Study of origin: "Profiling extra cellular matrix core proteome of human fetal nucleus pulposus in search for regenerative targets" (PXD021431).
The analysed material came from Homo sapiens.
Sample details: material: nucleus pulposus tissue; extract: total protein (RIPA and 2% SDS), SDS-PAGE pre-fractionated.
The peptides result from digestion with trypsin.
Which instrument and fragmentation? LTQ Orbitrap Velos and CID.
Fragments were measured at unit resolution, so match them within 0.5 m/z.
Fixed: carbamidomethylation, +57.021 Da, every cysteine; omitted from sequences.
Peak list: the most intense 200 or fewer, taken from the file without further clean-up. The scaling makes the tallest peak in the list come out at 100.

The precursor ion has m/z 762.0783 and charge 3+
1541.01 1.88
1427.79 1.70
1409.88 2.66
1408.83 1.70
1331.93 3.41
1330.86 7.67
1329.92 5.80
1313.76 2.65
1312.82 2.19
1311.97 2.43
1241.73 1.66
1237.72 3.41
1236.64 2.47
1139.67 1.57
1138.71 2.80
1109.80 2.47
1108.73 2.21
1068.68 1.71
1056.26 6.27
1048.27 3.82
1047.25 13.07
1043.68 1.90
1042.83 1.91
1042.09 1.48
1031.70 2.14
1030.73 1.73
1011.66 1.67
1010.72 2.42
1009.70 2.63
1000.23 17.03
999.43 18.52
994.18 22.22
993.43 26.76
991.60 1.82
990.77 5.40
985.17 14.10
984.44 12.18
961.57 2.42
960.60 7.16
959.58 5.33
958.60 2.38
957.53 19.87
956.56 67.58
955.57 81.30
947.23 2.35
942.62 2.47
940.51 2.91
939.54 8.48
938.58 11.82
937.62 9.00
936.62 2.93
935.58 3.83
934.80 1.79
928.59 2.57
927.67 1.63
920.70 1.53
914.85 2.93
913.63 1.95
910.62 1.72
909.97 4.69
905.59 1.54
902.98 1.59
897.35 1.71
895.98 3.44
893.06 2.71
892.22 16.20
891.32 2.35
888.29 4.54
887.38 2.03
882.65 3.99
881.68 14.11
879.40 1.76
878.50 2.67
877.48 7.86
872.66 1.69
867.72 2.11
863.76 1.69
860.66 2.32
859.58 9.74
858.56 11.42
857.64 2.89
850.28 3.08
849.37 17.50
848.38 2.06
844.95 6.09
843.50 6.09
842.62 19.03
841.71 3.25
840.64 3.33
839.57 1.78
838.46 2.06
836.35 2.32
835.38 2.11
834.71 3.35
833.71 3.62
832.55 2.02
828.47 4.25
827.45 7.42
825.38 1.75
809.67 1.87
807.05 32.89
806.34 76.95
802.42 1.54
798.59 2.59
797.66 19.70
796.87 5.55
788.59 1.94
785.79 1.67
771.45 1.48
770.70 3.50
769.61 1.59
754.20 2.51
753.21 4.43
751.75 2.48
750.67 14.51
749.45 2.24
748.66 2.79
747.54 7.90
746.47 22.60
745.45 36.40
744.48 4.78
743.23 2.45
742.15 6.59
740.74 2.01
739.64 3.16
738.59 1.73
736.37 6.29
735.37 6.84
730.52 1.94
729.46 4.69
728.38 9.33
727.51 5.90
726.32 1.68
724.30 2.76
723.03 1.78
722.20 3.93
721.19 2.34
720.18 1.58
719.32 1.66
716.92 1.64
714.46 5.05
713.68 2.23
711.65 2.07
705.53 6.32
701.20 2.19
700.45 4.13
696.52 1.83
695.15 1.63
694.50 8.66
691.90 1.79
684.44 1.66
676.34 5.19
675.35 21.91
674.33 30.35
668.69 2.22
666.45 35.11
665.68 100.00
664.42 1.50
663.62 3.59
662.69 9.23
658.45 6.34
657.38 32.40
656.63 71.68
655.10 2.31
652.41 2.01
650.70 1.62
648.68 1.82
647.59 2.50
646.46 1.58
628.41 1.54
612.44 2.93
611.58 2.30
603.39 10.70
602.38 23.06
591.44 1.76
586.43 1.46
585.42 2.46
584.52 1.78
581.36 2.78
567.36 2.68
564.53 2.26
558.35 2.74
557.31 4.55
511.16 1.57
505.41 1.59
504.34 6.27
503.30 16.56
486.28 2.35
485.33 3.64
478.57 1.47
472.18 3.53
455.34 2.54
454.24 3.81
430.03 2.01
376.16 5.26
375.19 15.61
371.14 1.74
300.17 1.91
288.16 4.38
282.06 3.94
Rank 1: VSLPNYPAIPSDATLE[Methyl]VQSLR
Confidence in the match: 0.90
Not ruled out: none in contention
Modifications: methylation on E16; Error: +0.9 ppm; Matched intensity: 36%; Backbone bonds with an ion: 10 of 20; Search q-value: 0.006; Source protein: Aggrecan core protein (ACAN, P16112); Protein positions: 104-124; Organism: Homo sapiens; Observed mass: 2283.213 Da; Residues the ladder does not order: V1-L3, P4-Y6, P7-I9, P10-A13, L20-R21
Explained peaks: y2 288.16, y3 375.19, y3 isotope 376.16, y4-H2O 485.33, y4 503.30, y4 isotope 504.34, y5 602.38, y5 isotope 603.39, y12++ 665.68, b6 674.33, y6-NH3 728.38, y6-NH3 isotope 729.46, y6 745.45, y6 isotope 746.47, y15++ 806.34, y7 858.56, b9-H2O 937.62, b9-NH3 938.58, b9-NH3 isotope 939.54, b9 or b18++ 955.57, y8 959.58, y18++ 993.43, b19++ 999.43